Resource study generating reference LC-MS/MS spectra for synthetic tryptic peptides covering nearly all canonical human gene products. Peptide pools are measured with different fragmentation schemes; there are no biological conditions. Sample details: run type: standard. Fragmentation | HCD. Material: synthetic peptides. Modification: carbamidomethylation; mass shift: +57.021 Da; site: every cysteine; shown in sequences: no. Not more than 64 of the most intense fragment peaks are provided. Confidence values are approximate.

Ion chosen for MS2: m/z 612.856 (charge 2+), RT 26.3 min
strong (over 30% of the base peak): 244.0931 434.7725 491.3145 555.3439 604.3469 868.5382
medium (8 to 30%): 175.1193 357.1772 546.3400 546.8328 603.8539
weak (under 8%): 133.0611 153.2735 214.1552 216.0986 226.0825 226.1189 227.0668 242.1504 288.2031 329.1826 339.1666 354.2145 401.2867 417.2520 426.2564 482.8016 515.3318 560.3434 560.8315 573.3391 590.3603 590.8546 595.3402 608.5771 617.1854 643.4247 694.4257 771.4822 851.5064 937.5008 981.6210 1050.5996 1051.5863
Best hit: DQLPQKNLLR
ID confidence: secure
Other candidates: none
Modifications: none
Calculated monoisotopic mass: 1223.6986 Da
Intensity explained: 94%
Bonds covered: 9 of 9
Precursor neutral mass: 1223.697 Da
Marked peaks:
  175.1193 y1+
  214.1552 QL-CO internal
  216.0986 a2+
  226.0825 b2-H2O+
  226.1189 PQ internal
  227.0668 b2-NH3+
  242.1504 QL internal
  244.0931 b2+
  288.2031 y2+
  329.1826 a3+
  339.1666 b3-H2O+
  354.2145 PQK internal
  357.1772 b3+
  401.2867 y3+
  426.2564 y7-NH3++
  434.7725 y7++
  482.8016 y8-NH3++
  491.3145 y8++
  515.3318 y4+
  546.8328 y9-NH3++
  555.3439 y9++
  603.8539 prec-H2O++
  604.3469 prec-NH3++
  643.4247 y5+
  694.4257 PQKNLL internal
  771.4822 y6+
  851.5064 y7-NH3+
  868.5382 y7+
  981.6210 y8+
  1050.5996 b9+